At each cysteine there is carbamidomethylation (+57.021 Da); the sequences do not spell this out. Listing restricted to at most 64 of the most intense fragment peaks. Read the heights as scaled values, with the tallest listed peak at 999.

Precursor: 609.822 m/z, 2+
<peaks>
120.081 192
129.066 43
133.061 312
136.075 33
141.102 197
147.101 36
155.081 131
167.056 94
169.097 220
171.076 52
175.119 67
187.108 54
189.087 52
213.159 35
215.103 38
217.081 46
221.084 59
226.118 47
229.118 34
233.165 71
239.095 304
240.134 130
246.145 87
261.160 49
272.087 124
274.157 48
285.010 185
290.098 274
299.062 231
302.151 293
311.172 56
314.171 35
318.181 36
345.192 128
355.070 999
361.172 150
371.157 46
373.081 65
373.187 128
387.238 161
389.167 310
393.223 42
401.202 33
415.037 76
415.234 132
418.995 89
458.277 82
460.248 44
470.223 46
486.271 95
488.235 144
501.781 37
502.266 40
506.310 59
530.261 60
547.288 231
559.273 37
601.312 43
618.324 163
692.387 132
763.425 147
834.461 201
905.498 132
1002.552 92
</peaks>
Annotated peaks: 175.119 = y1 +R, 393.223 = y3 +AF, 506.310 = y4 +L, 692.387 = y5 +W, 763.425 = y6 +A, 834.461 = y7 +A, 905.498 = y8 +A, 1002.552 = y9 +P, 501.781 = y9 2+, 217.081 = b2 +TD, 189.087 = a2, 120.081 = imm F
Top candidate: TDPAAAWLAFR - probable
Modified residues: none
Matched intensity: 15%
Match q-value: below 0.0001
Protein's organism: Chlamydomonas reinhardtii
Residues the ladder does not order: T1-D2, A9-F10

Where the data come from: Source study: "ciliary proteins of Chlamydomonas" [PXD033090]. The biological source of the sample is Chlamydomonas reinhardtii. The study asks how different transition zone proteins control the protein composition of cilia in Chlamydomonas reinhardtii. Cilia were isolated from wild type and three transition zone mutants (tctn1, cep290, nphp4) and profiled by label-free proteomics. Sample conditions: strain: 21gr (CC-1690, mt+); genotype: wild type; material: cilia. Proteins were proteolysed with trypsin. Instrument: Q Exactive HF, HCD.